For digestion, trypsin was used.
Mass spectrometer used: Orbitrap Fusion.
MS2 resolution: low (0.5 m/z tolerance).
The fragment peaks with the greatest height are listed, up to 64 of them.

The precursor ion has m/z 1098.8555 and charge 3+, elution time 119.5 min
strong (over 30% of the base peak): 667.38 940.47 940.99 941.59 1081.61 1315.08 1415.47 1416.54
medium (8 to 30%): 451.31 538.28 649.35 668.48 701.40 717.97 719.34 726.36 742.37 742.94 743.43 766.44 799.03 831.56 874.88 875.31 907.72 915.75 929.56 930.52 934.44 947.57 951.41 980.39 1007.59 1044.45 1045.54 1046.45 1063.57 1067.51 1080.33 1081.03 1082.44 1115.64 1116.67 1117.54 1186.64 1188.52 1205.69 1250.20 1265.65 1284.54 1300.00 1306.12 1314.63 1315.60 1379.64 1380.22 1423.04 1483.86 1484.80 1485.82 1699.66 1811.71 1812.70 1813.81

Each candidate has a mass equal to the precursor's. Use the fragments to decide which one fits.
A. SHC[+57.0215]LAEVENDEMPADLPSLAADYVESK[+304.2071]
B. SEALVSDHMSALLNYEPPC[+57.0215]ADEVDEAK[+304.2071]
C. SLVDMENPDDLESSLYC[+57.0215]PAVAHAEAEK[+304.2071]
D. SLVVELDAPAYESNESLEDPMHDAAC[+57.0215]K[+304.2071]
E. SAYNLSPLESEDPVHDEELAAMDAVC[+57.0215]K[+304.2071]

(A)
Matched b and y ions stand at 18 for A, 5 for B, 4 for C, 2 for D and 5 for E.

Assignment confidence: secure, 99%
Matched peaks: 451.31 is y1, 538.28 is y2, 667.38 is y3, 766.44 is y4, 929.56 is y5, 1044.45 is y6, 1115.64 is y7, 1186.64 is y8, 1483.86 is y11, 742.37 is y11^2, 799.03 is y12^2, 940.99 is y15^2, 1284.54 is b11, 1415.47 is b12, 1811.71 is b16, 1315.08 is b24^2, 1423.04 is b26^2, 649.35 is y3-H2O, 1081.61 is b20-H2O^2, 668.48 is y3 13C, 930.52 is y5 13C, 1116.67 is y7 13C, 1416.54 is b12 13C, 1484.80 is y11 13C, 1812.70 is b16 13C